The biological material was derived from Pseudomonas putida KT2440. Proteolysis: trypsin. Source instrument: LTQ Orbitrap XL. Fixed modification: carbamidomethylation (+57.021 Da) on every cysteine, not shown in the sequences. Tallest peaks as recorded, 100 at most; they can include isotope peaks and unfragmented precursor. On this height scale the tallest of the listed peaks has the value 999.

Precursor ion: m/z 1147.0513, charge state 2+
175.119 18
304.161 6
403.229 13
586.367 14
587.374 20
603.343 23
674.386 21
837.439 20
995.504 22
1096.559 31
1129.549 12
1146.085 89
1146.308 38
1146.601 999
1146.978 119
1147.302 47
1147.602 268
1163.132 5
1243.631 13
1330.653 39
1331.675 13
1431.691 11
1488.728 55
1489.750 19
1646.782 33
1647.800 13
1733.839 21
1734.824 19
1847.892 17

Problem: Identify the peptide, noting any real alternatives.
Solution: STVGTNSGTGTSFTSAYASLVER, probability 0.99

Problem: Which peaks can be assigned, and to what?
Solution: y1 175.12, y2 304.16, y3 403.23, y5 603.34, y6 674.39, y7 837.44, y9 995.50, y10 1096.56, y11 1243.63, y12 1330.65, y13 1431.69, y14 1488.73, y16 1646.78, y17 1733.84, y18 1847.89

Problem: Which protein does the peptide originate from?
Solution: Flagellar hook-associated protein 1 (flgK, Q88ES2), residues 589 to 611.

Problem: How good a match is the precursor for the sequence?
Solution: +0.5 ppm, based on a calculated m/z of 1147.0508.

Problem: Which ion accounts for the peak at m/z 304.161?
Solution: m/z 304.161: y2, the last 2 residues (ER), charge 1+.